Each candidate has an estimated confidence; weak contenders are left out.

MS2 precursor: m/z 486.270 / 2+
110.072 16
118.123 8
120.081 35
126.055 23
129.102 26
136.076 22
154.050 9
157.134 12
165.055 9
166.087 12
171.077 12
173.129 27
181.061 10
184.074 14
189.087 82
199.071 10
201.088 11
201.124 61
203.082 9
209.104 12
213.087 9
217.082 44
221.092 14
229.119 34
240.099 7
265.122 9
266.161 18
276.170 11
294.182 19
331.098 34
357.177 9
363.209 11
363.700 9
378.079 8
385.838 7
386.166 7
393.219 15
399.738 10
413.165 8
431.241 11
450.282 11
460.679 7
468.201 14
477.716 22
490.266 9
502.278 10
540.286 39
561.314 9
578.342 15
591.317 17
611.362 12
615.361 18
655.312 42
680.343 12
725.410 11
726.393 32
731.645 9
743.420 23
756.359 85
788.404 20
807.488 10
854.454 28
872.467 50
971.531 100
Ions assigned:
166.09	y1
294.18	y2
431.24	y3
502.28	y4
615.36	y5
743.42	y6
872.47	y7
229.12	b2
357.18	b3
276.17	y2-H2O
726.39	y6-NH3
363.70	y6-NH3++
854.45	y7-H2O
201.12	a2
971.53	precursor
450.28	int(LAHK)
110.07	imm. H
120.08	imm. F
Interpretation: VEQLAHKF
Assignment confidence: 0.99
Alternatives: none close
Modifications: none | Theoretical neutral mass: 970.5236 Da | Explained intensity: 37% | Cleavages seen: 7 of 7 | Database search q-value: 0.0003 | Observed mass: 970.525 Da | Stretches of unproven order: none

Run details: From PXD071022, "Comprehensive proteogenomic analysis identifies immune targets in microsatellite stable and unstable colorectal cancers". The sample was taken from Homo sapiens. Recorded for this sample: material: primary tumor tissue (large intestine); clinical group: colorectal adenocarcinoma; extract: HLA class I peptides (W6/32 immunoprecipitation). Was there a digestion step? No, the peptides were measured without protease treatment. The mass spectrometer was Orbitrap Ascend.